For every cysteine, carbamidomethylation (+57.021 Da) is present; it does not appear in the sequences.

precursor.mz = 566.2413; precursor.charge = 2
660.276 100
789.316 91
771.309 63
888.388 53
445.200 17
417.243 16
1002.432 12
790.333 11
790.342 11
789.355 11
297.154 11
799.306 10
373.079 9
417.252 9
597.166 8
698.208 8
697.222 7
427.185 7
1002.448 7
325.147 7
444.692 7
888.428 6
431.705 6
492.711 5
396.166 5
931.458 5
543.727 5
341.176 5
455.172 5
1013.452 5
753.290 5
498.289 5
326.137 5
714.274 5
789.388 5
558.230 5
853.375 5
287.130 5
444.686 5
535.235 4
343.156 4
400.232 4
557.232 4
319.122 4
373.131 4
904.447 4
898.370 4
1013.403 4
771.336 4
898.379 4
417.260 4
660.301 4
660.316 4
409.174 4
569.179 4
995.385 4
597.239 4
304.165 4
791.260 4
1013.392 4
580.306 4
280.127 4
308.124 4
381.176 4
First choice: ENVEY[Phospho]IER
How sure: firm
Alternatives: none in contention
Mods: phosphorylation on Y5
Elemental formula: C45H71N12O20P
Calculated monoisotopic mass: 1130.4645 Da
Error: +3.1 ppm
Protein: Zinc finger Ran-binding domain-containing protein 2 (ZRANB2, O95218)
Location: 110-117
Assignments: y(2)-NH3 287.130, y(2) 304.165, b(3)-H2O 325.147, b(3)-NH3 326.137, b(3) 343.156, int EY[Phospho] 373.079, y(3) 417.243, y(6)++ 444.692, b(4)-NH3 455.172, y(7)-H2O++ 492.711, p-H2O++ 557.232, y(4) 660.276, b(5)-H2O 697.222, b(5)-NH3 698.208, y(5)-H2O 771.309, y(5) 789.316, y(6) 888.388, y(7) 1002.432

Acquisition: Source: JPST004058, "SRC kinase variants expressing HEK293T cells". Species sampled: Homo sapiens. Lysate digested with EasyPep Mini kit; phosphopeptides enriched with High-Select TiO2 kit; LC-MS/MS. Sample conditions: strain: HEK293T; material: cell lysate; extract: TiO2 phosphopeptide enrichment. The proteins had been digested by trypsin.